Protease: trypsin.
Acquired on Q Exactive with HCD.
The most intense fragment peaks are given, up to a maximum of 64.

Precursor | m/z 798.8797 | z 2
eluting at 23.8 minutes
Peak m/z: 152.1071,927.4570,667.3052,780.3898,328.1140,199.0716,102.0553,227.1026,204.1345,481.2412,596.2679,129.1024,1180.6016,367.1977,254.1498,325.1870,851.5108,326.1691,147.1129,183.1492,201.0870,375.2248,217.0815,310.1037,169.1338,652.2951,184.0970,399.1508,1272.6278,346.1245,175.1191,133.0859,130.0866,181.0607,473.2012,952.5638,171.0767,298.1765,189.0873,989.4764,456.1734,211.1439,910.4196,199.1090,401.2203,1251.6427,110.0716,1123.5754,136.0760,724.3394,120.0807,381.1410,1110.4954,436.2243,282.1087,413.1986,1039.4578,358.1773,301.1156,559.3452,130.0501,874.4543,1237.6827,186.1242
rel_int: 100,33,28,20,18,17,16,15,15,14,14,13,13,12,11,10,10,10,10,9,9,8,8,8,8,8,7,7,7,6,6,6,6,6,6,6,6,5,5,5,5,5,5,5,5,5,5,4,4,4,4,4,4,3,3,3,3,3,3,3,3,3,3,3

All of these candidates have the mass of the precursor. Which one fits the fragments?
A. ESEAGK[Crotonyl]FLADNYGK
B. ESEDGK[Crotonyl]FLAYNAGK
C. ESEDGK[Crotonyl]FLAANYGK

Result: A, ESEAGK[Crotonyl]FLADNYGK. Matches (b and y ions) = 13 for A, 5 for B and 7 for C.

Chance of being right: 0.99
Ions assigned: a1 (102.06), F immonium (120.08), y1-H2O (129.10), y1-NH3 (130.09), Y immonium (136.08), y1 (147.11), y2-H2O (186.12), a2 (189.09), b2-H2O (199.07), internal EA (201.09), y2 (204.13), b2 (217.08), internal GK[Crotonyl] (254.15), internal ADN (301.12), internal AGK[Crotonyl] (325.19), b3-H2O (328.11), b3 (346.12), y3 (367.20), b4-H2O (399.15), internal GK[Crotonyl]F (401.22), b5-H2O (456.17), y4 (481.24), y5 (596.27), b6-H2O (652.30), y6 (667.31), y7 (780.39), y8 (927.46), y9 (1123.58), y10 (1180.60), y11 (1251.64)